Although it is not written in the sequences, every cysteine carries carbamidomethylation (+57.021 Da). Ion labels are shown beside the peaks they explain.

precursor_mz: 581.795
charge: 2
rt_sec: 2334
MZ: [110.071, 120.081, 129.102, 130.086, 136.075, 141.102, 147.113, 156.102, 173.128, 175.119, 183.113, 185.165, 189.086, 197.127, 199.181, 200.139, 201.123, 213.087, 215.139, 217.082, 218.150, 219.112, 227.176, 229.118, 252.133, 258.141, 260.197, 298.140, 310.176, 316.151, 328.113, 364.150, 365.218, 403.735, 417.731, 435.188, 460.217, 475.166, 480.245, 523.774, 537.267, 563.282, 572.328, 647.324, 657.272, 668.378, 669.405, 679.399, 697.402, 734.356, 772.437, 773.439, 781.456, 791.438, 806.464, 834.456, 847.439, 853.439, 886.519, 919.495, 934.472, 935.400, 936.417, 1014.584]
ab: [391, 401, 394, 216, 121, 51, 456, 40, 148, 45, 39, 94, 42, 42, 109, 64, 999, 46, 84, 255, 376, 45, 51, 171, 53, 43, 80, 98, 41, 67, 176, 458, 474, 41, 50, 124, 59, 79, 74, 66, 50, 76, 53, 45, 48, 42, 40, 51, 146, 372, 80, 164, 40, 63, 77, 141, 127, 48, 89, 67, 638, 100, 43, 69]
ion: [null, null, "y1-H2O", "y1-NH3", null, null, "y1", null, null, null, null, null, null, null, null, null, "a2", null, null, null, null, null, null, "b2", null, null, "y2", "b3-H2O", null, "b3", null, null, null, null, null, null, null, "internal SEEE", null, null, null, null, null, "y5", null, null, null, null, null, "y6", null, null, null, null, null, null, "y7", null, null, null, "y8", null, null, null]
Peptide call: DISISEEEIK
How sure: 0.99
Mods: none
Monoisotopic mass: 1161.5765 Da
Neutral mass: 1161.575 Da

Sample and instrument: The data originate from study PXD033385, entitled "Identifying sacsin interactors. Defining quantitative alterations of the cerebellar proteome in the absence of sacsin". The study's record names Homo sapiens and Mus musculus. The sample: strain: C57BL/6; material: cerebellum; genotype: wild type; extract: whole tissue lysate (8 M urea); method: Orbitrap Exploris 480. Enzyme used for proteolysis: trypsin. The spectra were recorded with HCD fragmentation.